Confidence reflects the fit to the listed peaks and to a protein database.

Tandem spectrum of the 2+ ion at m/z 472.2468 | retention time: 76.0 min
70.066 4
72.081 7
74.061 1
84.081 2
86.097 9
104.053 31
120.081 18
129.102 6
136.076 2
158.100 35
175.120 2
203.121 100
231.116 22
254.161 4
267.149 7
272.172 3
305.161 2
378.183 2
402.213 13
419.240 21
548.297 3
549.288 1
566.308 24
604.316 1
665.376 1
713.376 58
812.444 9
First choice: MVFFPRF
Probability correct: 0.99
Modified residues: none
Formula: C48H66N10O8S
Calculated mass: 942.4786 Da
Matched intensity: 81%
Backbone bonds with an ion: 4 of 6
Species: Mus musculus
Stretches of unproven order: P5-F7
Explained peaks:
70.066,P immonium
72.081,V immonium
104.053,M immonium
120.081,F immonium
203.121,a2
231.116,b2
254.161,internal-PR
305.161,y2-NH3
378.183,b3
402.213,y3-NH3
419.240,y3
548.297,y4-H2O
566.308,y4
713.376,y5
812.444,y6

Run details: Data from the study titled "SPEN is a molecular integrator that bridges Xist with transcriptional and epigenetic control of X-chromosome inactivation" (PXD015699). Sample source (organism): Mus musculus. Sample details: material: nuclear extract; extract: GFP-trap immunoprecipitate. Digestion: trypsin. How were the spectra acquired? On Q Exactive HF-X, using HCD.